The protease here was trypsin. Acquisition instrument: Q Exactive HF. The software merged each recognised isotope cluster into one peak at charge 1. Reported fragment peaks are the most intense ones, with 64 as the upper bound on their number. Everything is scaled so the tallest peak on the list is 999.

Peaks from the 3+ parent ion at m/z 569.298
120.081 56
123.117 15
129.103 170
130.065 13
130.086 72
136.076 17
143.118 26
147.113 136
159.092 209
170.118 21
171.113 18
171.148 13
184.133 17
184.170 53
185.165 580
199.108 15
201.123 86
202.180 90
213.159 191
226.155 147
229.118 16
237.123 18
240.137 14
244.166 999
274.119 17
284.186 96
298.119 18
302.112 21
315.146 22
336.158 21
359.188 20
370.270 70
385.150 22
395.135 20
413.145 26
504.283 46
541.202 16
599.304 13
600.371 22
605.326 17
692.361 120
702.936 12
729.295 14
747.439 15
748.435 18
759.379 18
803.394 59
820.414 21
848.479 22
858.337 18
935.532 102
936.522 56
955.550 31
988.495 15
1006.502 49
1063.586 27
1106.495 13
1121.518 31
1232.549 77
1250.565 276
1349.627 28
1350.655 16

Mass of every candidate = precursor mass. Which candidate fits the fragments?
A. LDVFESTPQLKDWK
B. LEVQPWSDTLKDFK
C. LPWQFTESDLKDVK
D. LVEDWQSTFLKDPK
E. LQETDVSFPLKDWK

(D)
Matches (b and y ions) = 2 for A, 1 for B, 1 for C, 10 for D and 1 for E.

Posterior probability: 0.99
Labelled peaks: immonium F 120.081, y1-18 129.103, y1-17 130.086, y1 147.113, immonium W 159.092, a2 185.165, internal-VE-28 201.123, b2 213.159, y2-18 226.155, internal-VE 229.118, y2 244.166, internal-DW-28 274.119, internal-DW 302.112, internal-WQ 315.146, internal-STF 336.158, y3 359.188, internal-FLKD 504.283, y5 600.371, y6 747.439, y7 848.479, y8 935.532, y9 1063.586, b9 1106.495